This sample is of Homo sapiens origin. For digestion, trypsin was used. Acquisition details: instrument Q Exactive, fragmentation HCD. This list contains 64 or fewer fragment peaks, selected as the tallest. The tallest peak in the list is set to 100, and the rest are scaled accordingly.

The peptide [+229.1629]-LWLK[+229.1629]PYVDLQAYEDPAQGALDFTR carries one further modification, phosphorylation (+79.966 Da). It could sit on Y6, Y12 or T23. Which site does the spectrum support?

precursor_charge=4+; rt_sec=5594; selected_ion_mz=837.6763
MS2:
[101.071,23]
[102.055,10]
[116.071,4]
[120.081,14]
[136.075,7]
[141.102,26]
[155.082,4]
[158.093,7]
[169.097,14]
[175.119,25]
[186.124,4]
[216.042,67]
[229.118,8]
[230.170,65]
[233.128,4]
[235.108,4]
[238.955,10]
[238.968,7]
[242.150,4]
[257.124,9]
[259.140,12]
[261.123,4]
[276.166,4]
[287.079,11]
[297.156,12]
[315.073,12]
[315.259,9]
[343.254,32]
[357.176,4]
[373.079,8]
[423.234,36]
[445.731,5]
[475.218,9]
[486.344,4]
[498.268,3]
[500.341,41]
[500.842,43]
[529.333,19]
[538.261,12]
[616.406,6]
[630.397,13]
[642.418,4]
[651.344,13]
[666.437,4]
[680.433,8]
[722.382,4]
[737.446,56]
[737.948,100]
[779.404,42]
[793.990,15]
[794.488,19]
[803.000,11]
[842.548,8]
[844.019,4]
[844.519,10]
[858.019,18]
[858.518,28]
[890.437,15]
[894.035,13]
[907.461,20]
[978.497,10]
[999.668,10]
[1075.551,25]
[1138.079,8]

b8++ at 737.446, b9++ at 793.990 and b10++ at 858.019 will fit Y12 but will not fit Y6. Placement on Y12 fits y3 at 423.234, y7 at 779.404 and y10 at 1075.551; placement on T23 does not. Site assignment: Y12 ([+229.1629]-LWLK[+229.1629]PYVDLQAY[+79.9663]EDPAQGALDFTR).

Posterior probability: 0.90
Peak assignments:
216.042  immonium Y(ph)
230.170  intact tag
737.446  b8++
500.842  b4++ isotope
779.404  y7
500.341  b4++
423.234  y3
343.254  b1
858.518  b10++ isotope
141.102  PA-CO internal
175.119  y1
1075.551  y10
101.071  immonium Q
907.461  y8
529.333  b2
794.488  b9++ isotope
858.019  b10++
793.990  b9++
890.437  y8-NH3
169.097  PA internal
120.081  immonium F
630.397  b6++
651.344  y5
538.261  y4
259.140  y2-NH3
315.073  AY[+79.9663] internal
297.156  PAQ internal
287.079  AY[+79.9663]-CO internal
102.055  immonium E
978.497  y9
999.668  b4
475.218  PYVD internal
257.124  AQG internal
315.259  a1
373.079  Y[+79.9663]E internal
229.118  DL internal
136.075  immonium Y
158.093  y1-NH3
642.418  b3
722.382  y6
261.123  y4-NH3++
276.166  y2
357.176  DLQ internal
242.150  LQ internal